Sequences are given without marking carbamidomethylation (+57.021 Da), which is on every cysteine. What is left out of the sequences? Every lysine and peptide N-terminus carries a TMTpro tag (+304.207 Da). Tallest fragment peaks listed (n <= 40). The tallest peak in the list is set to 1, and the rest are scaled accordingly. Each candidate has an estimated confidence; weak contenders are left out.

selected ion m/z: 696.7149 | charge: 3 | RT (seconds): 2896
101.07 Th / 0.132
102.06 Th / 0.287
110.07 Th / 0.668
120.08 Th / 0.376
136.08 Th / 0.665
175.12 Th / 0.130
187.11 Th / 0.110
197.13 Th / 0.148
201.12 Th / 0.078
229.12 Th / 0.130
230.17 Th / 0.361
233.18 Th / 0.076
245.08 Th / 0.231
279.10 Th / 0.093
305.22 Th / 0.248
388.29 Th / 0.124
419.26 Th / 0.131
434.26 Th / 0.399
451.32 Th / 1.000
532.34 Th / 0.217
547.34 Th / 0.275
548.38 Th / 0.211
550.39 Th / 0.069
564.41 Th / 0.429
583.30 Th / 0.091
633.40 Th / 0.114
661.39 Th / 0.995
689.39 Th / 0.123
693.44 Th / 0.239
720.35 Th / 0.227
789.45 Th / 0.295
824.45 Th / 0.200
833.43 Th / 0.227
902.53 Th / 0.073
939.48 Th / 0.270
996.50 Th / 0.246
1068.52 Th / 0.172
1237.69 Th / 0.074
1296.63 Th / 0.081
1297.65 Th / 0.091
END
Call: ELNYDELDVELK [good, 90%]
Formula: C81[13C]14H152N16[15N]4O31
Theoretical neutral mass: 2087.1283 Da
Explained intensity: 59%
Source protein: Protein PTHB1 (Bbs9, Q811G0)
Position in protein: 375-386
Protein's organism: Mus musculus
Order taken from the database: L7-D8
Interpreted peaks: 102.06: immonium E, 136.08: immonium Y, 201.12: internal-LD-CO, 229.12: internal-LD, 245.08: internal-DE, 279.10: internal-YD, 305.22: tag ion, 434.26: b1, 451.32: y1, 547.34: b2, 564.41: y2, 633.40: a3, 661.39: b3, 693.44: y3, 824.45: b4, 939.48: b5, 1068.52: b6, 1296.63: b8, 1297.65: b8 isotope

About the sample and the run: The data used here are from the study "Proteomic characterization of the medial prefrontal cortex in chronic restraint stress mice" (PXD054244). The analysed material came from Mus musculus. Recorded for this sample: material: medial prefrontal cortex. The protease used was trypsin. MS instrument: Orbitrap Fusion Lumos.